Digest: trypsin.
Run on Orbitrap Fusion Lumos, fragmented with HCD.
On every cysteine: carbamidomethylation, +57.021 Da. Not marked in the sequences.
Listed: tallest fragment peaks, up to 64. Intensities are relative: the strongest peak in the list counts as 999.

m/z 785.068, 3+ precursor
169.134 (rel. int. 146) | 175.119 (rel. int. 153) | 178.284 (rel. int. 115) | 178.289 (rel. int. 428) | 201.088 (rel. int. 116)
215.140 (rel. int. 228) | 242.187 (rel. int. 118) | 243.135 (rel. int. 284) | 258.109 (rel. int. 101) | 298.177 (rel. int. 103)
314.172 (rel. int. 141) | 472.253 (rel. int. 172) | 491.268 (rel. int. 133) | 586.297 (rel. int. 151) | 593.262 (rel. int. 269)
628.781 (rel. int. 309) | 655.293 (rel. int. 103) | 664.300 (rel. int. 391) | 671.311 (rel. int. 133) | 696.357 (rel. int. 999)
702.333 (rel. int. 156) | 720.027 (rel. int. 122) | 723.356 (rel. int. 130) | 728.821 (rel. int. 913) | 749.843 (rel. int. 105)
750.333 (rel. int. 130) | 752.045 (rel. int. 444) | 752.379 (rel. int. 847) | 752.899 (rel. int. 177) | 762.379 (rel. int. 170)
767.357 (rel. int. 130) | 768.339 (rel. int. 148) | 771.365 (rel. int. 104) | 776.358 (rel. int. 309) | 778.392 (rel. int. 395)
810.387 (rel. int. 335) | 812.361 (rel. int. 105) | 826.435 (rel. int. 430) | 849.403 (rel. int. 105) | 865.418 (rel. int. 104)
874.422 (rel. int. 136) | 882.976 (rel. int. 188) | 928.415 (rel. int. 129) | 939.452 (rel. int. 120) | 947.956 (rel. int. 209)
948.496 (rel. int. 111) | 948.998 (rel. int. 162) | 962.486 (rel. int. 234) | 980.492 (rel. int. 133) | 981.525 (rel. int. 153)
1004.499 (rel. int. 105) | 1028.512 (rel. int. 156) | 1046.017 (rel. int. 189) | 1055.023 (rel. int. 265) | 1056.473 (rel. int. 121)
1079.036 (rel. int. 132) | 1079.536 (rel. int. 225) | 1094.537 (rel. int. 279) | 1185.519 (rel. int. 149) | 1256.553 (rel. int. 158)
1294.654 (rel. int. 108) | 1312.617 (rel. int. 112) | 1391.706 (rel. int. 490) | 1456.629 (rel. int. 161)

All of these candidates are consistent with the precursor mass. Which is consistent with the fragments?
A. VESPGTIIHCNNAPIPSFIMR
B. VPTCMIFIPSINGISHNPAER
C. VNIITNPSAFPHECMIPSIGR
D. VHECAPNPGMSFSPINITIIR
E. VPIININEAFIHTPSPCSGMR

Which one? B, VPTCMIFIPSINGISHNPAER.

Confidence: near certain
Assignments: y1 = 175.119; y4 = 472.253; y5 = 586.297; y6 = 723.356; y7 = 810.387; y9 = 980.492; y10 = 1094.537; y12 = 1294.654; y13 = 1391.706; y13^2 = 696.357; y14^2 = 752.899; y15^2 = 826.435; y16^2 = 882.976; y17^2 = 948.496; y18^2 = 1028.512; y19^2 = 1079.036; y20^3 = 752.045; b3 = 298.177; b6 = 702.333; b7 = 849.403; b8 = 962.486; a2 = 169.134; PTCMIF internal = 750.333; y20^3 13C = 752.379; y17^2 13C = 948.998; y19^2 13C = 1079.536